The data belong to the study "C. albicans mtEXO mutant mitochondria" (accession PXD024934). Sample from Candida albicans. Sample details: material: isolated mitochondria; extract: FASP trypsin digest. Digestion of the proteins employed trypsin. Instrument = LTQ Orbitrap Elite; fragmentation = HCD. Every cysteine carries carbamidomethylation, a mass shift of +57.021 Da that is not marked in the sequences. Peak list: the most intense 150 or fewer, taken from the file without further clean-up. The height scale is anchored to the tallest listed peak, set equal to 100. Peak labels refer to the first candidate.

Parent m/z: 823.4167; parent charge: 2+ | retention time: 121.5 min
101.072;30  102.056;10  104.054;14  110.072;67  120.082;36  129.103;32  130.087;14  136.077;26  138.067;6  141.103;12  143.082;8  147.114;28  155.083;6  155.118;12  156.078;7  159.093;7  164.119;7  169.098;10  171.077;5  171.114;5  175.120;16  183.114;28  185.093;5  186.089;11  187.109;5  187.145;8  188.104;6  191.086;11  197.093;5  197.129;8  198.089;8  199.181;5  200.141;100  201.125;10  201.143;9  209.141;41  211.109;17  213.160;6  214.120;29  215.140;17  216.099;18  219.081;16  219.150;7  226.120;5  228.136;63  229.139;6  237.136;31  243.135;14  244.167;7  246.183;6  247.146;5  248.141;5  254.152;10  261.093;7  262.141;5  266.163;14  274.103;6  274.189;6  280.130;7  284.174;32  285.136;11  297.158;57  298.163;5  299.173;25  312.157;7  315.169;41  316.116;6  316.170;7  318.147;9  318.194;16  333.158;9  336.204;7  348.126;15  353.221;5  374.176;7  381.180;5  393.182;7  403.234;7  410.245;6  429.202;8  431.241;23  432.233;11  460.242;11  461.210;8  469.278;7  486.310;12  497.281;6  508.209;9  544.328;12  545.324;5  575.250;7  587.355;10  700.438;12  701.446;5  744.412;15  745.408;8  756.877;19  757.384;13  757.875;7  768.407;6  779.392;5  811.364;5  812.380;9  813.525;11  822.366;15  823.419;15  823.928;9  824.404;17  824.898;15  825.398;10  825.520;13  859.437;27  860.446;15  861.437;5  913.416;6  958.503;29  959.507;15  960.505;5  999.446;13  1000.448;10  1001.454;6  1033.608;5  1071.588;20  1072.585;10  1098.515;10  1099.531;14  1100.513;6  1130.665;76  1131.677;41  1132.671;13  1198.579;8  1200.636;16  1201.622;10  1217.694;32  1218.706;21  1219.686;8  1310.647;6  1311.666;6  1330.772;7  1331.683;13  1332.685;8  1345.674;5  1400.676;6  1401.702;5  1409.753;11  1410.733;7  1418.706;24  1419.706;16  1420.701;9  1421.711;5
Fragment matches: 147.114 -> y1 | 284.174 -> y2 | 431.241 -> y3 | 544.328 -> y4 | 744.412 -> y6 | 859.437 -> y7 | 958.503 -> y8 | 1071.588 -> y9 | 1200.636 -> y10 | 1331.683 -> y11 | 1418.706 -> y12 | 228.136 -> b2 | 315.169 -> b3 | 575.250 -> b5 | 129.103 -> y1-18 | 130.087 -> y1-17 | 266.163 -> y2-18 | 211.109 -> b2-17 | 297.158 -> b3-18 | 1198.579 -> b11-17 | 200.141 -> a2 | 823.419 -> p(2+) | 316.116 -> internal DAE | 348.126 -> internal SME | 374.176 -> internal MEL | 429.202 -> internal DAEL | 461.210 -> internal LSME | 102.056 -> Imm-E | 104.054 -> Imm-M | 110.072 -> Imm-H | 120.082 -> Imm-F | 201.143 -> a2 M+1 | 229.139 -> b2 M+1 | 298.163 -> b3-18 M+1 | 316.170 -> b3 M+1 | 745.408 -> y6 M+1 | 823.928 -> p(2+) M+1 | 860.446 -> y7 M+1 | 959.507 -> y8 M+1 | 960.505 -> y8 M+2 | 1072.585 -> y9 M+1 | 1332.685 -> y11 M+1 | 1419.706 -> y12 M+1 | 1420.701 -> y12 M+2 | 1421.711 -> y12 M+3
Ranked matches: {"NLSMELVDAELFHK": "probable"}
Modified residues: none; Calculated mass: 1644.8181 Da; Explained intensity: 43%; Cleavages seen: 11 of 13; Protein: Assembly factor CBP4 (CBP4, Q59QC6); Protein's organism: Candida albicans
Probably mixed in: VNTLSPGYILTPLTR/2 at m/z 822.97, with 175.120 -> y1 | 214.120 -> b2 | 486.310 -> y4 | 587.355 -> y5 | 700.438 -> y6 | 813.525 -> y7 | 1033.608 -> y9 | 1130.665 -> y10 | 1217.694 -> y11